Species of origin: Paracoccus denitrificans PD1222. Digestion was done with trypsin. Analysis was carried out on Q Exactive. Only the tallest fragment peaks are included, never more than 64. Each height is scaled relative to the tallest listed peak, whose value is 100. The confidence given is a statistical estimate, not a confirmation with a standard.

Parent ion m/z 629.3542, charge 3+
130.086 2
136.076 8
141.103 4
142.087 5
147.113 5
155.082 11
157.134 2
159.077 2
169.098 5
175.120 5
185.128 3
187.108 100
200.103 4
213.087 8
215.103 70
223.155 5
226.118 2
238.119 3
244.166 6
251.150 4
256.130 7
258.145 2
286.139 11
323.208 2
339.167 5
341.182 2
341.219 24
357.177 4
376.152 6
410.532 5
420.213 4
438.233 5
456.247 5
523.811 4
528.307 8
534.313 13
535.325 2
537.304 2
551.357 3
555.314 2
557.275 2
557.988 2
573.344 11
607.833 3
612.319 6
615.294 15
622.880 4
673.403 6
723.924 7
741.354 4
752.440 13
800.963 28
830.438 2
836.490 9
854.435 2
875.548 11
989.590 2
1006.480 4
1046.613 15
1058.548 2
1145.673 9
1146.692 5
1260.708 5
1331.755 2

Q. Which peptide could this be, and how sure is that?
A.
1. DVAPGTTVVGNPARPLPPK, probability 99%

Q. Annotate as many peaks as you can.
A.
147.113  y1 +K
244.166  y2 +P
341.219  y3 +P
551.357  y5 +PL
875.548  y8 +PAR
989.590  y9 +N
1046.613  y10 +G
523.811  y10²⁺
1145.673  y11 +V
573.344  y11²⁺
622.880  y12²⁺ +V
673.403  y13²⁺ +T
723.924  y14²⁺ +T
752.440  y15²⁺ +G
800.963  y16²⁺ +P
534.313  y16³⁺
836.490  y17²⁺ +A
557.988  y17³⁺
215.103  b2 +DV
286.139  b3 +A
130.086  y1-NH3
323.208  y3-H2O
187.108  a2
258.145  a3
141.103  int(AP-CO)
155.082  int(PG)
159.077  int(GT)
169.098  int(AP)
226.118  int(APG)
238.119  int(PGT-H2O)
256.130  int(PGT)
357.177  int(PGTT)
456.247  int(PGTTV)
555.314  int(PGTTVV)